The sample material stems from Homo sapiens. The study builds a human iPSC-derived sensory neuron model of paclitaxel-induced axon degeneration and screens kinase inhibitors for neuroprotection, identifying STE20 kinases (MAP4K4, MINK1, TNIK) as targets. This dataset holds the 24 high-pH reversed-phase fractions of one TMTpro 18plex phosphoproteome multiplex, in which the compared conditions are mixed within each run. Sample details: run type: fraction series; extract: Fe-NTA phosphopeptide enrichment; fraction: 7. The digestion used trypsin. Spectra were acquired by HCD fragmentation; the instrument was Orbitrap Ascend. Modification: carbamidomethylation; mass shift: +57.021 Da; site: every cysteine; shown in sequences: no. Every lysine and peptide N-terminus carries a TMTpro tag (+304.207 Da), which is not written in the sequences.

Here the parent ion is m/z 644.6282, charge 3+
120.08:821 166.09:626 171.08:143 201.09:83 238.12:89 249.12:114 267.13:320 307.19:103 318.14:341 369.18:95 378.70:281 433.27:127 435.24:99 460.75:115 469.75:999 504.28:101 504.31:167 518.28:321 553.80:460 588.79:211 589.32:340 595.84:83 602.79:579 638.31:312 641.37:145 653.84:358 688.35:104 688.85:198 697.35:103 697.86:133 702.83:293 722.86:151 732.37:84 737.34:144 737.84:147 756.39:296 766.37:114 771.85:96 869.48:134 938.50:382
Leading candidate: QAHDLS[Phospho]PAAESSSTF [very high, 99%]
Chemical formula: C73[13C]7H124N19[15N]2O32P; Share of listed intensity explained: 80%; Bond coverage: 10 of 14; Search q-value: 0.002; Measured neutral mass: 1930.863 Da; Specificity: one end was not made by the enzyme
Peak identities: 166.09 [y1 +F], 267.13 [y2 +T], 433.27 [b1 +Q], 504.31 [b2 +A], 641.37 [b3 +H], 756.39 [b4 +D], 378.70 [b4++], 869.48 [b5 +L], 435.24 [b5++], 602.79 [b8++ +S[Phospho]PA], 638.31 [b9++ +A], 702.83 [b10++ +E], 249.12 [y2-H2O], 938.50 [b6-H3PO4], 469.75 [b6-H3PO4++], 518.28 [b7-H3PO4++], 553.80 [b8-H3PO4++], 589.32 [b9-H3PO4++], 653.84 [b10-H3PO4++], 697.35 [b11-H3PO4++], 737.34 [b11-H2O++], 737.84 [b11-NH3++], 201.09 [internal-AE], 369.18 [internal-PAAE], 120.08 [imm(F)], 697.86 [b11-H3PO4++ isotope]